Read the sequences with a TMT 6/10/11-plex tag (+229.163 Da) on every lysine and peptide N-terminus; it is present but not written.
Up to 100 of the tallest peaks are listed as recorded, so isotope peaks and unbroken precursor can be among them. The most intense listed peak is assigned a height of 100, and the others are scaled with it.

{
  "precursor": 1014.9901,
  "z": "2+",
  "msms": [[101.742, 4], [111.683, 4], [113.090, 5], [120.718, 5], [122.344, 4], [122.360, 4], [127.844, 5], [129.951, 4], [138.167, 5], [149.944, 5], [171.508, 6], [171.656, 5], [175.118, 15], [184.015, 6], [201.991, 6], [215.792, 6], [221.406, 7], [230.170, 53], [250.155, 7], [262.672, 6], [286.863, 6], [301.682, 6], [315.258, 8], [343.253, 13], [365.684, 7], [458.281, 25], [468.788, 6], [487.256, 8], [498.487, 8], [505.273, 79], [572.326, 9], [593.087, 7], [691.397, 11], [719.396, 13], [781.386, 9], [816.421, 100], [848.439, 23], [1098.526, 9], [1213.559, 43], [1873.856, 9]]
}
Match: IDNFEYSDPVDGSVSR
Estimated confidence: 99%
Theoretical neutral mass: 2027.9639 Da
Bonds covered: 9 of 15
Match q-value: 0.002
Measured neutral mass: 2027.966 Da
Labelled peaks: y1 = 175.118, intact tag = 230.170, a1 = 315.258, b1 = 343.253, b2 = 458.281, y5-18 = 487.256, y5 = 505.273, b3 = 572.326, a4 = 691.397, b4 = 719.396, y8 = 816.421, b5 = 848.439, b7 = 1098.526, b8 = 1213.559

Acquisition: Sampled organism(s): Canis lupus familiaris. Conditions of this sample: strain: MDCK-II. For digestion, trypsin was used. The instrument used was Orbitrap Fusion Lumos.